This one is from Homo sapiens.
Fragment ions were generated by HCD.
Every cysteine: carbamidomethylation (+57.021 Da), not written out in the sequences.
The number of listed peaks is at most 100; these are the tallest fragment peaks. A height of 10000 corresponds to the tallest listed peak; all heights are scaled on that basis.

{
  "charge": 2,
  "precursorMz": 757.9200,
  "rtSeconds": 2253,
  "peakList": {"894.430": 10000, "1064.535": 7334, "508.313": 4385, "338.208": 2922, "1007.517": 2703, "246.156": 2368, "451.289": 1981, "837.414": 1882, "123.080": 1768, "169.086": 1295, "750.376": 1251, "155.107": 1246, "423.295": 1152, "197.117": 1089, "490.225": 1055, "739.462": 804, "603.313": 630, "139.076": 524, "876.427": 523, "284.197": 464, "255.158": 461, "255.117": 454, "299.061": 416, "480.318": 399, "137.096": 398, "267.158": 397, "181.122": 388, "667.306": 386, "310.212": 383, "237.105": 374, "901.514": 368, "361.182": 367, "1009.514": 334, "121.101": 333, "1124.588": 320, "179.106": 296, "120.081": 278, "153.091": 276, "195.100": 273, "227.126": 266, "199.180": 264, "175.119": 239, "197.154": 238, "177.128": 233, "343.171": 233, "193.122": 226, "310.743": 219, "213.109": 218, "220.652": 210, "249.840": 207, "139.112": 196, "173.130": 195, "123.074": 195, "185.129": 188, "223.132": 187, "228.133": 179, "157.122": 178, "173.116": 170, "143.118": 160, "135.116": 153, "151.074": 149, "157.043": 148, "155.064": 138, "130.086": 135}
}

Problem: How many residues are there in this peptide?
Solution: Its length is 14 residues.

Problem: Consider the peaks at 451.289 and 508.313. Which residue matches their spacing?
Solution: A residue mass of 57.021, that of glycine (G), matches the observed gap of 57.024.

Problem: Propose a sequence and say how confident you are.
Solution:
1. [Gln->pyro-Glu]-QLLLGLGSFLEDAR: 0.90

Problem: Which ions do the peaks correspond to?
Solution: y_1 = 175.119 | y_2 = 246.156 | y_3 = 361.182 | y_4 = 490.225 | y_5 = 603.313 | y_6 = 750.376 | y_7 = 837.414 | y_8 = 894.430 | y_9 = 1007.517 | y_10 = 1064.535 | b_3 = 338.208 | b_4 = 451.289 | b_5 = 508.313 | y_3-H2O = 343.171 | y_8-H2O = 876.427 | a_3 = 310.212 | a_4 = 423.295 | a_5 = 480.318 | int GLG = 228.133 | int LLG = 284.197 | immonium F = 120.081

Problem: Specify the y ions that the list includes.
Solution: y1, y2, y3, y4, y5, y6, y7, y8, y9 and y10.

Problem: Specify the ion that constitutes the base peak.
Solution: The signal at m/z 894.430 corresponds to y_8, namely the last 8 residues (GSFLEDAR), charge 1+.